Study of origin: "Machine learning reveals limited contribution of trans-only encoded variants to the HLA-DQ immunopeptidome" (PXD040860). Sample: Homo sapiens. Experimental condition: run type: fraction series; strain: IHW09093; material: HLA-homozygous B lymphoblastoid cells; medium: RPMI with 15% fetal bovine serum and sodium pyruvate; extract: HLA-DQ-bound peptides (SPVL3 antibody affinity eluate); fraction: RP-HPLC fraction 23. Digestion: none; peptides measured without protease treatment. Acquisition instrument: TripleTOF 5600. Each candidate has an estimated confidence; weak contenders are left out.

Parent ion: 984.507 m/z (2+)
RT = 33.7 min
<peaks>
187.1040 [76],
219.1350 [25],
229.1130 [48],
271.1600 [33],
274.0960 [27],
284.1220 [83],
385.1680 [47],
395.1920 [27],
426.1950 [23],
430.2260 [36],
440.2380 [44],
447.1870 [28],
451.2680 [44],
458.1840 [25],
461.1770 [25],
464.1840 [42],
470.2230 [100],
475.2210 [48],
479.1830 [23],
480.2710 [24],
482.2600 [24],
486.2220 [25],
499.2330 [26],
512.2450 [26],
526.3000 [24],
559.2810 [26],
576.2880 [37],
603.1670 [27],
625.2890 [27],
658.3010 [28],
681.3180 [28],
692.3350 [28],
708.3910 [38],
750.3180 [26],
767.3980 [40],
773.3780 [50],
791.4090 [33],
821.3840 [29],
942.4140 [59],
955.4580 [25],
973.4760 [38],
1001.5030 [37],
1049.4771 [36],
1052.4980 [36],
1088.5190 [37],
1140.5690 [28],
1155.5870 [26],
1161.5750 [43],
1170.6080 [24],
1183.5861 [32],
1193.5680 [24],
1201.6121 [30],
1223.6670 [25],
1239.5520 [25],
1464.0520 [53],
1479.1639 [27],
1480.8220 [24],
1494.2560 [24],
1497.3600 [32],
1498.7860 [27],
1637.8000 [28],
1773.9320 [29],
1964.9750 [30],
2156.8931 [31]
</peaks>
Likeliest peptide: DIVM(ox)TQSPLSLPVTPGEPA, strong
Bond coverage: 6 of 18
Observed mass: 1966.999 Da
Residues whose order the peaks leave open: D1-M4, T5-L9, P12-T14, P15-E17, P18-A19
Explained peaks: {"187.1040": "y2", "470.2230": "y5", "767.3980": "y8", "475.2210": "b4", "1001.5030": "b9", "1088.5190": "b10", "1201.6121": "b11", "1498.7860": "b14", "1183.5861": "b11-H2O"}